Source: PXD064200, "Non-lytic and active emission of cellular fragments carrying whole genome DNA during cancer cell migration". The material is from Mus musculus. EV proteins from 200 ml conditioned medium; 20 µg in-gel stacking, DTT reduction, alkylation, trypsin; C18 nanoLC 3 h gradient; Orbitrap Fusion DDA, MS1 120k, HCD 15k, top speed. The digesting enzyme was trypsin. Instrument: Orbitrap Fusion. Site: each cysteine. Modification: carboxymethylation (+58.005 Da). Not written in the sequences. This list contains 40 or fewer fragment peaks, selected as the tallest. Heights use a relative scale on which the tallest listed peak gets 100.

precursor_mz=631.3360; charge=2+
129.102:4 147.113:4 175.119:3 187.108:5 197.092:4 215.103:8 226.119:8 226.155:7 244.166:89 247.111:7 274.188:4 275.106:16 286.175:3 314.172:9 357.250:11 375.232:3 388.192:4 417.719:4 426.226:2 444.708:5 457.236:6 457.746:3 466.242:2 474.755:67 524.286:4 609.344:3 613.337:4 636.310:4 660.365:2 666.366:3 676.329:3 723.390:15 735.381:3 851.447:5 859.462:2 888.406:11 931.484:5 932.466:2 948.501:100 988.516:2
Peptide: [Formyl]-SVVPQGGPHSLR
Confidence in the match: 50%
Alternatives: S[Formyl]VVPQGGPHSLR (confidence 40%)
Same sequence; the site is what is uncertain.
From protein: Basement membrane-specific heparan sulfate proteoglycan core protein (Hspg2, Q05793); Position in protein: 1685-1696; Organism: Mus musculus; Measured neutral mass: 1260.657 Da
What each peak is for the leading candidate: y1 at 175.119, a2 at 187.108, b2-H2O at 197.092, b2 at 215.103, int. PQ at 226.119, a3 at 286.175, b3 at 314.172, y3 at 375.232, y8-NH3++ at 417.719, y8++ at 426.226, y9-NH3++ at 466.242, y9++ at 474.755, y10++ at 524.286, y5 at 609.344, y6 at 666.366, y7 at 723.390, y8 at 851.447, y9-NH3 at 931.484, y9 at 948.501